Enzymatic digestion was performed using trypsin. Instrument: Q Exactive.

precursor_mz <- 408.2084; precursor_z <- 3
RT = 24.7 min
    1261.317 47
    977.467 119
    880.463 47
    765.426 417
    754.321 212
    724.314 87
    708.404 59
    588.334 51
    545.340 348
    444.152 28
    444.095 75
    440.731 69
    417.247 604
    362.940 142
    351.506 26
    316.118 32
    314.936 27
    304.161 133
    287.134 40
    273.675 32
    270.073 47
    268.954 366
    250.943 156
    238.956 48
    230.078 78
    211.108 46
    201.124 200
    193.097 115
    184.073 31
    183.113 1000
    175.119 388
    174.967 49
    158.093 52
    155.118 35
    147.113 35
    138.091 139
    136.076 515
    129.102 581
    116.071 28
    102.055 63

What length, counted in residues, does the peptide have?
10 residues in total.

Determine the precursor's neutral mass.
It is 1221.603 Da, since (m/z − 1.00728) × 3 gives that value.

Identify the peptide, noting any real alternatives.
* EVNDGYKIER (confident)

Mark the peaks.
m/z 175.119: y1
m/z 304.161: y2
m/z 417.247: y3
m/z 545.340: y4
m/z 708.404: y5
m/z 765.426: y6
m/z 880.463: y7
m/z 440.731: y7^2
m/z 158.093: y1-NH3
m/z 287.134: y2-NH3
m/z 977.467: y8-NH3
m/z 211.108: b2-H2O
m/z 102.055: a1
m/z 201.124: a2
m/z 230.078: int(ND)
m/z 136.076: imm(Y)

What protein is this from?
M18 family aminopeptidase (HMPREF9195_01583, A0AA87NQY1, Treponema medium), residues 164 to 173.

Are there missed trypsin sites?
n = 1; after K7.

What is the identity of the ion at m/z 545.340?
m/z: 545.340 | Ion: y4 | Description: the last 4 residues (KIER), charge 1+

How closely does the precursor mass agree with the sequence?
theoretical_mz=408.2069; error=+3.6 ppm.